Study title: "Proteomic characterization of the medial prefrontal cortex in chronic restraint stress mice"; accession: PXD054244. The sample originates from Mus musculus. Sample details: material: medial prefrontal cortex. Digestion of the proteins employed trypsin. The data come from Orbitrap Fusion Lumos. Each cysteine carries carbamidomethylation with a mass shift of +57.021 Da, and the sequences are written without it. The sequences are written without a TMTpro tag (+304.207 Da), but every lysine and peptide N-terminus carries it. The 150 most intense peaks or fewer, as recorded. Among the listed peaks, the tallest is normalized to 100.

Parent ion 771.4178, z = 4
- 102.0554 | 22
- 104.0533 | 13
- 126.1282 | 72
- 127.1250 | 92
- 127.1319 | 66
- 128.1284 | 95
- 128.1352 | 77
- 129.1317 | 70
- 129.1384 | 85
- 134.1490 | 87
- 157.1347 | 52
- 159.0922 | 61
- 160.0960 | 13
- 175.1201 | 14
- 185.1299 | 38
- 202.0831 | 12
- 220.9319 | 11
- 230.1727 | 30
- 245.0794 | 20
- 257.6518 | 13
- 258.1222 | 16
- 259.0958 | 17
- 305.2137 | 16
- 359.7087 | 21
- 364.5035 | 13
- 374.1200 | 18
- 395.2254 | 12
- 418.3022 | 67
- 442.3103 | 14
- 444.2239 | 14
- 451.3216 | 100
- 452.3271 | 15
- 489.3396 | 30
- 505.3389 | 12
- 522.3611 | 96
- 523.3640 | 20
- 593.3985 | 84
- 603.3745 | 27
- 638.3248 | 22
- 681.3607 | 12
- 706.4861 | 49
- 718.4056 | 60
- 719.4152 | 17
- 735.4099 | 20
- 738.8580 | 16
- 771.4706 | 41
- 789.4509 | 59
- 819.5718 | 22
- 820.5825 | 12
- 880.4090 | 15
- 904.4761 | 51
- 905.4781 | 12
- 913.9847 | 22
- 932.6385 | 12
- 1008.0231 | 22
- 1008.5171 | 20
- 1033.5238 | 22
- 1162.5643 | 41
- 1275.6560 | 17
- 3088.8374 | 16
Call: LANDADEELNSCSAVAWLILAAK
Est. probability: 99%
Modified residues: only the fixed ones
Molecular formula: C123[13C]14H222N30[15N]4O43S
Calculated monoisotopic mass: 3081.6302 Da
Mass error: +3.9 ppm
Share of listed intensity explained: 82%
Backbone bonds with an ion: 15 of 22
Taxon: Mus musculus
Observed mass: 3081.642 Da
Residues the ladder does not order: N10-W17
Interpreted peaks: [(102.0554, "imm E"), (126.1282, "reporter ion"), (127.1250, "reporter ion"), (127.1319, "reporter ion"), (128.1284, "reporter ion"), (128.1352, "reporter ion"), (129.1317, "reporter ion"), (129.1384, "reporter ion"), (134.1490, "reporter ion"), (157.1347, "int LA-CO"), (159.0922, "imm W"), (160.0960, "imm W iso1"), (185.1299, "int LA"), (202.0831, "int NS"), (245.0794, "int DE"), (259.0958, "int EE"), (374.1200, "int DEE"), (418.3022, "b1+"), (451.3216, "y1+"), (452.3271, "y1+ iso1"), (489.3396, "b2+"), (505.3389, "y2-NH3+"), (522.3611, "y2+"), (523.3640, "y2+ iso1"), (593.3985, "y3+"), (603.3745, "b3+"), (706.4861, "y4+"), (718.4056, "b4+"), (719.4152, "b4+ iso1"), (789.4509, "b5+"), (819.5718, "y5+"), (820.5825, "y5+ iso1"), (904.4761, "b6+"), (905.4781, "b6+ iso1"), (932.6385, "y6+"), (1033.5238, "b7+"), (1162.5643, "b8+"), (1275.6560, "b9+")]